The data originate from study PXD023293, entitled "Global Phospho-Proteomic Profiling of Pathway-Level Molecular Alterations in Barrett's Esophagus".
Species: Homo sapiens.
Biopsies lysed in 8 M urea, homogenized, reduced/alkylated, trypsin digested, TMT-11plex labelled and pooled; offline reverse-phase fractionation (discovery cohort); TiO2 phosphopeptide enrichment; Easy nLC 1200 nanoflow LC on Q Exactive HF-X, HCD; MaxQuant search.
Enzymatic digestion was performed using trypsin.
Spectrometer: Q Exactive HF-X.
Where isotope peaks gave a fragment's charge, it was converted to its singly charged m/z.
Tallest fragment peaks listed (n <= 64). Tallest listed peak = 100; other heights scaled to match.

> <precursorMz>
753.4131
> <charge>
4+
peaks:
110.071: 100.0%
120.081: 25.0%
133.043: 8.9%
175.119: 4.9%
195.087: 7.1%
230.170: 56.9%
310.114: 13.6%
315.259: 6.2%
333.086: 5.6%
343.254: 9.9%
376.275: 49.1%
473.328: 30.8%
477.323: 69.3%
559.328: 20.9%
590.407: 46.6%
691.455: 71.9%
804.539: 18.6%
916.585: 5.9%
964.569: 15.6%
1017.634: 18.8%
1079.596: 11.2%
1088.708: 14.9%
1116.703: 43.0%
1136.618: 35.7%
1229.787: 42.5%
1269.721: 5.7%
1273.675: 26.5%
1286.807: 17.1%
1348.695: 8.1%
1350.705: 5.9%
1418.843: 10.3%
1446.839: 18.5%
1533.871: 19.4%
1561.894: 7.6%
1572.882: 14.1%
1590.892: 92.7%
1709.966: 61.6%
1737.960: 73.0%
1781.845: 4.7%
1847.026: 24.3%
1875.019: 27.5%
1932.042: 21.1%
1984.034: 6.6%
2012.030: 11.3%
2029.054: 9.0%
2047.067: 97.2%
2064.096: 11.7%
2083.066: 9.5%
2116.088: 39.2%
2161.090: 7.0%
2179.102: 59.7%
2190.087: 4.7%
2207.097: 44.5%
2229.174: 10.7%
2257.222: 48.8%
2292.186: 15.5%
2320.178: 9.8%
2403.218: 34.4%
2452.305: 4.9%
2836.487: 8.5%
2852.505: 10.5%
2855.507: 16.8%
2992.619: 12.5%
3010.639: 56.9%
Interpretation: (tmt)-LTDK(tmt)TVIGC(cam)SGFHGDC(cam)LTLTK(tmt), 99%
Formula: C123[13C]12H223N30[15N]3O39S2 | Calculated mass: 3009.6236 Da | Error: -0.1 ppm | Cleavages seen: 19 of 20 | Measured neutral mass: 3009.623 Da | Order not shown by the fragments: T2-D3
Annotated peaks: 376.275 (y1), 477.323 (y2), 590.407 (y3), 691.455 (y4), 804.539 (y5), 964.569 (y6), 1079.596 (y7), 1136.618 (y8), 1273.675 (y9), 1781.845 (y14), 2452.305 (y18), 343.254 (b1), 559.328 (b3), 916.585 (b4), 1017.634 (b5), 1116.703 (b6), 1229.787 (b7), 1286.807 (b8), 1446.839 (b9), 1533.871 (b10), 1590.892 (b11), 1737.960 (b12), 1875.019 (b13), 1932.042 (b14), 2047.067 (b15), 2207.097 (b16), 2320.178 (b17), 1572.882 (b11-H2O), 2029.054 (b15-H2O), 2190.087 (b16-NH3), 2403.218 (b18-H2O), 315.259 (a1), 1088.708 (a6), 1418.843 (a9), 1709.966 (a12), 1847.026 (a13), 2179.102 (a16), 2292.186 (a17), 3010.639 (parent), 195.087 (int HG), 310.114 (int HGD), 333.086 (int GDC(cam)), 110.071 (immonium H), 120.081 (immonium F), 133.043 (immonium C(cam)), 230.170 (tag ion)